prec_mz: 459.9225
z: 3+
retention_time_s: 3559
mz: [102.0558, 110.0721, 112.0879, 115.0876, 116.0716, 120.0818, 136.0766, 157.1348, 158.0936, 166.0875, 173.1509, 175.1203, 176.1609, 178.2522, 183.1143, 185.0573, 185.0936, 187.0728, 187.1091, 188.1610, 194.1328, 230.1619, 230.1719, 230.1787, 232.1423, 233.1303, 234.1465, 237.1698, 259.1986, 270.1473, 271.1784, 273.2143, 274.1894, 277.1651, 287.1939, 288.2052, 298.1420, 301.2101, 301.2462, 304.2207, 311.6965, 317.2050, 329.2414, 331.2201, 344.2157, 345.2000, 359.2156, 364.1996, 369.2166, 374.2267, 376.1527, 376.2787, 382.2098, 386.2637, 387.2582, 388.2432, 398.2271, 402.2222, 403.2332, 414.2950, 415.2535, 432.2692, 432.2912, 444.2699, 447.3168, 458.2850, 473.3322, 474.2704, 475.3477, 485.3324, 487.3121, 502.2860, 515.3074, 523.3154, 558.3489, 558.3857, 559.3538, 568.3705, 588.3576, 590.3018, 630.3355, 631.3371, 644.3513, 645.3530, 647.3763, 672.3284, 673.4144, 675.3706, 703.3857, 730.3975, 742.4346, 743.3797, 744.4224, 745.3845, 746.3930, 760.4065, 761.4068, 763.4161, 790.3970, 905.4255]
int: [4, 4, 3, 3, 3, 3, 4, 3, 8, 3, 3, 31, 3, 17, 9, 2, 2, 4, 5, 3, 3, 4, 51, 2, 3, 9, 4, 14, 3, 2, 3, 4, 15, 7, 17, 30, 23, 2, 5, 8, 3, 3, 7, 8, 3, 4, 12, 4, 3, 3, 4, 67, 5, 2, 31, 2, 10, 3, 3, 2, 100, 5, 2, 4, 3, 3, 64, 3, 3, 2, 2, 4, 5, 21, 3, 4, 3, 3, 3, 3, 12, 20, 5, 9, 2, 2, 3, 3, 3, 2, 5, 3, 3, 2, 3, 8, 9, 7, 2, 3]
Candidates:
* [TMT6plex]-GQPYDDPK[TMT6plex] (confidence 0.99)
Modified residues: a TMT 6/10/11-plex tag on the N-terminus and a TMT 6/10/11-plex tag on K8; Monoisotopic mass: 1376.7342 Da; Mass error: +8.3 ppm; Matched intensity: 44%; Cleavages seen: 6 of 7; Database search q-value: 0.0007; Protein: Circadian input-output histidine kinase CikA (Dhaf_4541, B8FWP4); Stretches of unproven order: P3-Y4
Peak labels: imm(Y) 136.0766, whole tag 230.1719, y2++ 237.1698, a1 259.1986, b1 287.1939, int(PYD) 376.1527, y1 376.2787, a2 387.2582, b2-NH3 398.2271, b2 415.2535, y2 473.3322, y3 588.3576, a4 647.3763, b4 675.3706, y4 703.3857, b5 790.3970, b6 905.4255

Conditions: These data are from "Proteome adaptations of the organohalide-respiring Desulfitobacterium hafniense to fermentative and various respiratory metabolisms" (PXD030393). The sample under study is from Desulfitobacterium hafniense DCB-2. Desulfitobacterium hafniense strain DCB-2 was grown in six conditions (pyruvate fermentation and five respiratory combinations of electron donors: pyruvate, lactate, H2; and acceptors: fumarate, the organohalide 3-chloro-4-hydroxyphenylacetate) to identify proteins linked to each energy metabolism. Triplicate cultures (18 samples) were split over two TMT10plex sets with a pooled bridge channel, each set fractionated into 12 OFF-Gel fractions. Protease used: trypsin. The mass spectrometer used was Orbitrap Fusion Lumos, with HCD as the fragmentation method.